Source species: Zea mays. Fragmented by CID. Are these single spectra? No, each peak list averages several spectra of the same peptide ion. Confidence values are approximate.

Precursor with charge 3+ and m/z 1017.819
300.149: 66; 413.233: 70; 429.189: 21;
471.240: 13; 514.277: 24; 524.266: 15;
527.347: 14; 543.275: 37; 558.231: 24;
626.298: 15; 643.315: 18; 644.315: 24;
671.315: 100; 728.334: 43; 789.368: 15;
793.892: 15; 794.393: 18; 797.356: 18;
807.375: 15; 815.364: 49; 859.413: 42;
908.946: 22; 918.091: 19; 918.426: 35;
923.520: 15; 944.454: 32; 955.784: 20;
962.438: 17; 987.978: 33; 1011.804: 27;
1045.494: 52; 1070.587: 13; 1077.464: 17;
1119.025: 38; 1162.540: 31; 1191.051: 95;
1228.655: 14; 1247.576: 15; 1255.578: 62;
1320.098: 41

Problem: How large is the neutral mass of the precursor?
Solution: That works out to 3050.435 Da: (m/z − 1.00728) × 3.

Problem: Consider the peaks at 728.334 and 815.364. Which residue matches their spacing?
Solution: The gap equals 87.030 and corresponds to serine (S), which has a residue mass of 87.032.

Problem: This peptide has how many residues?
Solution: Peptide length = 29 residues.

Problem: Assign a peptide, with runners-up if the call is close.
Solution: ADLLEEGSFDSAVMAC[+57.0215]EGVFHTASPVLAK
Estimated probability: 99%
Could also be: n/a

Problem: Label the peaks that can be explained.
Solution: 527.35 (y_5), 923.52 (y_9), 1070.59 (y_10), 793.89 (y_15++), 859.41 (y_16++), 908.95 (y_17++), 944.45 (y_18++), 987.98 (y_19++), 1045.49 (y_20++), 1119.03 (y_21++), 1162.54 (y_22++), 1191.05 (y_23++), 1255.58 (y_24++), 1320.10 (y_25++), 918.09 (y_26+++), 955.78 (y_27+++), 300.15 (b_3), 413.23 (b_4), 671.32 (b_6), 728.33 (b_7), 815.36 (b_8), 962.44 (b_9), 1077.46 (b_10), 524.27 (b_5-H2O), 797.36 (b_8-H2O), 643.32 (a_6), 1011.80 (prec-H2O+++), 429.19 (int LEEG), 471.24 (int DLLE), 794.39 (y_15++ 13C), 918.43 (y_26+++ 13C)